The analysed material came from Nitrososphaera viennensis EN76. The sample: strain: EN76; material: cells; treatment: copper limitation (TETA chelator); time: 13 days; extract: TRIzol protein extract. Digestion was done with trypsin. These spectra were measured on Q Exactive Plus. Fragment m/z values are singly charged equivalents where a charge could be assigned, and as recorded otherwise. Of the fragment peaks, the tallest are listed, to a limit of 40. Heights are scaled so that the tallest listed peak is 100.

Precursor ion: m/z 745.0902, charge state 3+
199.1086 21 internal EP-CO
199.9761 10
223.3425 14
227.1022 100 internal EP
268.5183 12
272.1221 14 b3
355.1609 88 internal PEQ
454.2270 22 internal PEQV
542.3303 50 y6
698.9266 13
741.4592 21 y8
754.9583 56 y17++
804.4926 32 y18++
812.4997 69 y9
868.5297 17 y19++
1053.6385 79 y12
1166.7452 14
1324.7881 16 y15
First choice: AAEPEQVLASAIGALAAKGPLAGK
Estimated confidence: good
Modified residues: none
Chemical formula: C99H169N27O31
Monoisotopic mass: 2232.2478 Da
Error: +0.4 ppm
Intensity explained: 90%
Backbone bonds with an ion: 9 of 23
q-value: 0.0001
Protein match: Coenzyme A biosynthesis bifunctional protein CoaBC (coaBC, A0A060HIT2)
Position in protein: 180-203
Protein's organism: Nitrososphaera viennensis
Neutral mass: 2232.249 Da